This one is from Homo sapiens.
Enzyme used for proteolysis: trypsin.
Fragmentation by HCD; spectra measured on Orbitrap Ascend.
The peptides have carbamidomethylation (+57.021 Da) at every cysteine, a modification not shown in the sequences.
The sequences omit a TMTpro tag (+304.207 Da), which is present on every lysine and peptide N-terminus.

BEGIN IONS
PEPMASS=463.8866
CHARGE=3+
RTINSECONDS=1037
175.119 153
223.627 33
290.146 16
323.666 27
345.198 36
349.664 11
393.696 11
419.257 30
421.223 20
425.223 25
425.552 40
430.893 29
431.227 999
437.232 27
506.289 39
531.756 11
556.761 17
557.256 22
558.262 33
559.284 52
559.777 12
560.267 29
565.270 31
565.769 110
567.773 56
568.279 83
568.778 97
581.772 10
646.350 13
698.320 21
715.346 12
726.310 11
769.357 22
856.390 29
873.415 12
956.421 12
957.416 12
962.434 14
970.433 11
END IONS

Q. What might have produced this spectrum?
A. NSAS(+79.97)AERDR 98%

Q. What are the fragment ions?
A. 175.12: y1 | 290.15: y2 | 223.63: y3++ | 323.67: y5++ | 419.26: b1 | 506.29: b2 | 558.26: y4-NH3 | 715.35: y6-H3PO4 | 393.70: y7-H3PO4++ | 873.42: y8-H3PO4 | 646.35: b4-H3PO4 | 726.31: b4-H2O | 559.28: b8-H3PO4++ | 431.23: precursor-H3PO4+++

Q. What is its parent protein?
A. RNA-binding protein 15 (RBM15, Q96T37), residues 721 to 729.

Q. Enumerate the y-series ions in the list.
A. y1, y2, y3 and y5.

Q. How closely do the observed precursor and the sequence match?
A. Taking 463.8863 as the calculated m/z, the error equals +0.7 ppm.